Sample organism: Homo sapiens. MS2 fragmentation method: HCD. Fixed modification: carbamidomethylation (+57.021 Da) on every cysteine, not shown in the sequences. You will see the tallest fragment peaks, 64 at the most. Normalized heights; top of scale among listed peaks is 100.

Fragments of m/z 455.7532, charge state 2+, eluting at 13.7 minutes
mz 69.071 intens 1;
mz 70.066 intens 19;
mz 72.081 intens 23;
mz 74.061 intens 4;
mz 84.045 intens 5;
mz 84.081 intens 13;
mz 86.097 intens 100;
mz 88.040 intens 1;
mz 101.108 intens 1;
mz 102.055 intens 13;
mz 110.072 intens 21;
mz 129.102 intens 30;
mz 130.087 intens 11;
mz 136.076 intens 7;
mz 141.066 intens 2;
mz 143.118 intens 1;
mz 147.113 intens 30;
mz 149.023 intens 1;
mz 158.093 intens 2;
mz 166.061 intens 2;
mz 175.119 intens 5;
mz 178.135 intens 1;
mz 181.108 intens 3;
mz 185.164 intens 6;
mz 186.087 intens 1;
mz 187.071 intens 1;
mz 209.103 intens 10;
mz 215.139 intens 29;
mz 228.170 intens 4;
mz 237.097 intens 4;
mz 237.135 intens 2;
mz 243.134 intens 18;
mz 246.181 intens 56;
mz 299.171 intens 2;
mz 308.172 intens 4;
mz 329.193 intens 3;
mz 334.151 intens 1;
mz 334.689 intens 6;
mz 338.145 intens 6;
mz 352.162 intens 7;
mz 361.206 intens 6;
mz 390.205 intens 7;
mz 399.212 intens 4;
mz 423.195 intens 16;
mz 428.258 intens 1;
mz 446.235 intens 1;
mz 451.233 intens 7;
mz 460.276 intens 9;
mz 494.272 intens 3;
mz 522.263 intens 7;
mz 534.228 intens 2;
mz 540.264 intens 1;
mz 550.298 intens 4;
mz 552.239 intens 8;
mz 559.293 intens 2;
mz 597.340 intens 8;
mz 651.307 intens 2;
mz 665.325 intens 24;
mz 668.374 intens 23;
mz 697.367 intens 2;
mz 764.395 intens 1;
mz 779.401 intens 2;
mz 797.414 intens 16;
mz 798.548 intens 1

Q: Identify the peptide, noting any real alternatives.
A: IEAHVDVK
Assignment confidence: 99%

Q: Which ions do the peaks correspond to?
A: 86.10 -> immonium L/I; 246.18 -> y2; 129.10 -> y1-H2O; 147.11 -> y1; 215.14 -> a2; 665.33 -> b6; 668.37 -> y6; 72.08 -> immonium V; 110.07 -> immonium H; 243.13 -> b2; 423.20 -> internal AHVD; 797.41 -> y7; 84.08 -> immonium K-NH3; 102.06 -> immonium E; 130.09 -> y1-NH3; 209.10 -> internal AH; 460.28 -> y4; 597.34 -> y5; 390.21 -> y7-H2O^2; 352.16 -> internal HVD; 451.23 -> b4; 361.21 -> y3; 338.15 -> internal EAH; 334.69 -> y6^2; 84.05 -> immonium E-H2O; 308.17 -> internal AHV; 550.30 -> b5; 228.17 -> y2-H2O; 399.21 -> y7^2; 181.11 -> internal AH-CO; 299.17 -> y5^2; 779.40 -> y7-H2O; 237.14 -> internal HV; 764.40 -> b7; 101.11 -> immonium K; 88.04 -> immonium D

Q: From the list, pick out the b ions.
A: b2, b4, b5, b6 and b7.